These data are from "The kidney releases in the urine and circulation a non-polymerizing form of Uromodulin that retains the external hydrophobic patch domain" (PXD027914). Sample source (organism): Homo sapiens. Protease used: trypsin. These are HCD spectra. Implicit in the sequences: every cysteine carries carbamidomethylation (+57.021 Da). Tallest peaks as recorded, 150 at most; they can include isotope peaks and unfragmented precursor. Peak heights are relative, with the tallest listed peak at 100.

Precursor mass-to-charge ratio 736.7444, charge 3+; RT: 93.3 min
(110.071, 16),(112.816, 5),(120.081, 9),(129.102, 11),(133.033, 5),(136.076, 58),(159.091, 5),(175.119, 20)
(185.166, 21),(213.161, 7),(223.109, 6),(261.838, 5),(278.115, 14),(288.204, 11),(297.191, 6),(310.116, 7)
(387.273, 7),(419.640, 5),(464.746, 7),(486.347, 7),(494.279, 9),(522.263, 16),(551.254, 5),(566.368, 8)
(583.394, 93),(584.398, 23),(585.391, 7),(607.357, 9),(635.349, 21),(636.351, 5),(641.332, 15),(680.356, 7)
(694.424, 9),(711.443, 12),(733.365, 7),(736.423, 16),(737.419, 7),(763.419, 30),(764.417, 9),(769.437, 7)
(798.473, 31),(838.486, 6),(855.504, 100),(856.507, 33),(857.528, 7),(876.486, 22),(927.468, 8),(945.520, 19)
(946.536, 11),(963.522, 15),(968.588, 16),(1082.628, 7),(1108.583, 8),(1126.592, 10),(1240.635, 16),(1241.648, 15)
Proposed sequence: IVDGHLQLSYNLGSQPVVLR
Probability: 99%
Molecular formula: C99H162N28O29 | Backbone bonds with an ion: 16 of 19 | Protein match: Agrin (AGRN, O00468) | Protein positions: 1946-1965 | Species: Homo sapiens | Measured neutral mass: 2207.211 Da | Peptide ends: one end was not made by the enzyme | Stretches of unproven order: I1-V2, D3-H5
Assigned peaks: 110.071 [imm(H)] | 136.076 [imm(Y)] | 175.119 [y_1] | 185.166 [a_2] | 213.161 [b_2] | 278.115 [internal YN] | 288.204 [y_2] | 310.116 [internal DGH] | 387.273 [y_3] | 486.347 [y_4] | 522.263 [b_5] | 566.368 [y_5-NH3] | 583.394 [y_5] | 584.398 [y_5+i] | 607.357 [a_6] | 635.349 [b_6] | 636.351 [b_6+i] | 694.424 [y_6-NH3] | 711.443 [y_6] | 763.419 [b_7] | 764.417 [b_7+i] | 798.473 [y_7] | 838.486 [y_8-NH3] | 855.504 [y_8] | 856.507 [y_8+i] | 876.486 [b_8] | 945.520 [b_9-H2O] | 963.522 [b_9] | 968.588 [y_9] | 1082.628 [y_10] | 1108.583 [b_10-H2O] | 1126.592 [b_10] | 1240.635 [b_11] | 1241.648 [b_11+i]